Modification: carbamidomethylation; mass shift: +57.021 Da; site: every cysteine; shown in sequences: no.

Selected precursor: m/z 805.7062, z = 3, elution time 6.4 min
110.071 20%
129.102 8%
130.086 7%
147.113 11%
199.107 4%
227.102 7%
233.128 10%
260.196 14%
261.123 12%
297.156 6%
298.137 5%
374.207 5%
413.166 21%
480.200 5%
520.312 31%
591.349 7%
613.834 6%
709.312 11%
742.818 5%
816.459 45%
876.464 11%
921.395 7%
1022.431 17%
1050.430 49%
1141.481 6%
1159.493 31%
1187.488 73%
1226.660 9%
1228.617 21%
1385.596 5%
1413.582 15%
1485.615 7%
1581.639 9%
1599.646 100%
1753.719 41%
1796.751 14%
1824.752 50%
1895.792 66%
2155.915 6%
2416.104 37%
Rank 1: YCRPESQEHPEADPGAAPYLK
Estimated probability: 99%
Other contenders: nothing close
Mods: only the fixed ones
Elemental formula: C105H155N29O35S
Error: +0.3 ppm
Bonds covered: 11 of 20
Order not fixed by the main ion series: Y1-R3, P4-E8, P10-E11, P14-G15, P18-Y19
Fragment annotation:
m/z 110.071: H immonium
m/z 129.102: y1-H2O
m/z 130.086: y1-NH3
m/z 147.113: y1
m/z 199.107: internal PE-CO
m/z 227.102: internal PE
m/z 233.128: internal PY-CO
m/z 260.196: y2
m/z 261.123: internal PY
m/z 297.156: internal PGAA
m/z 298.137: internal PEA
m/z 374.207: internal PYL
m/z 413.166: internal PEAD
m/z 480.200: b3
m/z 520.312: y4
m/z 591.349: y5
m/z 742.818: b12^2
m/z 816.459: y8
m/z 1022.431: a8
m/z 1050.430: b8
m/z 1159.493: a9
m/z 1187.488: b9
m/z 1228.617: y12
m/z 1385.596: a11
m/z 1413.582: b11
m/z 1581.639: b13-H2O
m/z 1599.646: b13
m/z 1753.719: b15
m/z 1796.751: a16
m/z 1824.752: b16
m/z 1895.792: b17
m/z 2155.915: b19

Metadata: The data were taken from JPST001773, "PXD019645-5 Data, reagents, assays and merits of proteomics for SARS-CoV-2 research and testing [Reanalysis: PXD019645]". Peptides were generated by digestion with trypsin. These spectra were measured on Orbitrap Fusion Lumos.